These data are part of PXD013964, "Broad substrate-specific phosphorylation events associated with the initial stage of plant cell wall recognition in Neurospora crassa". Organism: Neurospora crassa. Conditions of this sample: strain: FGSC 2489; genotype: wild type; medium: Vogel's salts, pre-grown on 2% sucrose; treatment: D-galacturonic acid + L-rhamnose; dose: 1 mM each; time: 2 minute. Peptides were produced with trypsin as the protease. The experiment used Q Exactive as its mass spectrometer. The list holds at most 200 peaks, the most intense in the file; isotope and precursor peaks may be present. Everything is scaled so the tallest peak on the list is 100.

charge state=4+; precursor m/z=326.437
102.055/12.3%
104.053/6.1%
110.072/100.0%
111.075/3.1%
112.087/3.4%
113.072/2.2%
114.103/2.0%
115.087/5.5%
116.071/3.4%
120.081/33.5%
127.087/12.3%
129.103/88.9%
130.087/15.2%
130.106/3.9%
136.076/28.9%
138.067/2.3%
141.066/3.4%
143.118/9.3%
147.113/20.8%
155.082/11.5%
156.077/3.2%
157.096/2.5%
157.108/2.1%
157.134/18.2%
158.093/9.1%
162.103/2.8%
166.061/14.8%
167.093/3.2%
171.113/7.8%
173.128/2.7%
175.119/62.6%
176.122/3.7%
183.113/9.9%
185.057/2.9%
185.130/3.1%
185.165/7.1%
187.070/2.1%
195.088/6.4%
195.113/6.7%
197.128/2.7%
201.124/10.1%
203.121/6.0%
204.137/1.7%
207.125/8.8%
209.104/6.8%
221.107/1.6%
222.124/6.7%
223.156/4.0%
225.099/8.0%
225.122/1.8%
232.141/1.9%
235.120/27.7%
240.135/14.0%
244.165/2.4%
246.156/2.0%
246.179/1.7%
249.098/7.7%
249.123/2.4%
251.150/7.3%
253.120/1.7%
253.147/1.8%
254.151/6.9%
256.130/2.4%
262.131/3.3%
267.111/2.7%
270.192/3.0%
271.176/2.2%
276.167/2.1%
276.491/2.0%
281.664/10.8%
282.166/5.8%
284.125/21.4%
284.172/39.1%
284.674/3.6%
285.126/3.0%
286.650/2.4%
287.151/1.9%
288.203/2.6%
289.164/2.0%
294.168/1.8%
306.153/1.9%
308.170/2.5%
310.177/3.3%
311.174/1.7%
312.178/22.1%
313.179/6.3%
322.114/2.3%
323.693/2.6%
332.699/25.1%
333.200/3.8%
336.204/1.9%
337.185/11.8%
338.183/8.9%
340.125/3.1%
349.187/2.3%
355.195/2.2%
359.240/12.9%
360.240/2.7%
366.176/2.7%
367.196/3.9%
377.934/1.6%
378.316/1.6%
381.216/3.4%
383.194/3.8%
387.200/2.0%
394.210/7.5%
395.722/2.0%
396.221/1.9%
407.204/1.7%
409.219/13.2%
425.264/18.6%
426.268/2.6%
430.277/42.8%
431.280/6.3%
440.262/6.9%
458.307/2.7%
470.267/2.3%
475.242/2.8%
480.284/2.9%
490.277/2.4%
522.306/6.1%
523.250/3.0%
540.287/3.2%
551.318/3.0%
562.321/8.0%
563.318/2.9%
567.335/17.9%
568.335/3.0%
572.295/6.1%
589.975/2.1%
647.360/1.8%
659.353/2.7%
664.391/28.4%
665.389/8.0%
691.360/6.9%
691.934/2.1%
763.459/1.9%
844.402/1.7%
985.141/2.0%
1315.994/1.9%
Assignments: [(102.055, "immonium E"), (110.072, "immonium H"), (111.075, "immonium H M+1"), (112.087, "immonium R-17"), (120.081, "b2-18^2+"), (127.087, "internal-PG-28"), (155.082, "internal-PG"), (157.108, "y1-18"), (157.134, "internal-AL-28"), (158.093, "y1-17"), (175.119, "y1"), (176.122, "y1 M+1"), (185.130, "internal-AL"), (187.070, "internal-GE"), (197.128, "internal-VP"), (207.125, "internal-PH-28"), (209.104, "internal-HA"), (235.120, "internal-PH"), (240.135, "b2-17"), (262.131, "b5-17^2+"), (270.192, "y2-18"), (271.176, "y2-17"), (284.125, "internal-PGE"), (284.172, "y5^2+"), (284.674, "y5^2+ M+1"), (285.126, "internal-PGE M+1"), (288.203, "y2"), (311.174, "b6-18^2+"), (332.699, "y6^2+"), (333.200, "y6^2+ M+1"), (336.204, "b3-18"), (337.185, "b3-17"), (359.240, "y3"), (360.240, "y3 M+1"), (383.194, "internal-PGEV"), (394.210, "b4-17"), (430.277, "y4"), (431.280, "y4 M+1"), (490.277, "internal-PHAAL"), (523.250, "b5-17"), (567.335, "y5"), (568.335, "y5 M+1"), (647.360, "y6-17"), (664.391, "y6"), (665.389, "y6 M+1"), (763.459, "y7")]
Best candidate: QKPGEVPHAALR, 0.99
Modifications: none; Chemical formula: C57H95N19O16; Intensity explained: 52%; Bonds covered: 7 of 11; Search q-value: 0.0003; Protein match: Translation initiation factor eIF2B subunit beta (NCU08952, Q1K6L3); Protein's organism: Neurospora crassa; Neutral mass: 1301.719 Da; Residues whose order the peaks leave open: Q1-E5